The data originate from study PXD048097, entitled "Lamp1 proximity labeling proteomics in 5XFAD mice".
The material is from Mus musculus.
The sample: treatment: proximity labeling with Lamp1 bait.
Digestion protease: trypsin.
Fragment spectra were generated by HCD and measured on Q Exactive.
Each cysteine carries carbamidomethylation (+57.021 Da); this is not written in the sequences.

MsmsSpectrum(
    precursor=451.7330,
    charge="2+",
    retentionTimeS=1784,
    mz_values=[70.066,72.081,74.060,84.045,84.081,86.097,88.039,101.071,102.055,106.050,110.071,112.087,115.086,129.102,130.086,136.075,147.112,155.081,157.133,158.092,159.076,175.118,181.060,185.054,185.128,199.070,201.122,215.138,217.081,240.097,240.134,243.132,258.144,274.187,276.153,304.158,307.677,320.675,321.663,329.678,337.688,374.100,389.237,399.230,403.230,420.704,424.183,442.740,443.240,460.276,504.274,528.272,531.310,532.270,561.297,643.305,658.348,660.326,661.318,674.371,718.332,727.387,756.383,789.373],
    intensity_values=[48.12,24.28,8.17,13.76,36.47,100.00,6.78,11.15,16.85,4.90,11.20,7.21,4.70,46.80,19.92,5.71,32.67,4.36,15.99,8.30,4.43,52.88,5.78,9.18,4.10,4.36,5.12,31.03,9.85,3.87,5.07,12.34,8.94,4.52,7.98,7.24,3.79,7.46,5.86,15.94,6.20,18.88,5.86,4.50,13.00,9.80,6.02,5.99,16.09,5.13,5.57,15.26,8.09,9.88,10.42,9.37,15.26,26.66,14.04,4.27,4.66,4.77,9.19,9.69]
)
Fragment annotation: 175.118 = y1, 304.158 = y2, 403.230 = y3, 532.270 = y4, 660.326 = y5, 789.373 = y6, 243.132 = b2, 158.092 = y1-NH3, 643.305 = y5-NH3, 321.663 = y5-H2O++, 215.138 = a2, 72.081 = Imm-V, 84.045 = Imm-E-H2O, 86.097 = Imm-L/I, 101.071 = Imm-Q, 102.055 = Imm-E, 112.087 = Imm-R-NH3
Candidates:
* LEQEVER (confidence 99%)
Modified residues: none
Theoretical neutral mass: 901.4505 Da
Backbone bonds with an ion: 6 of 6
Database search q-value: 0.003
Neutral mass: 901.451 Da
Stretches of unproven order: none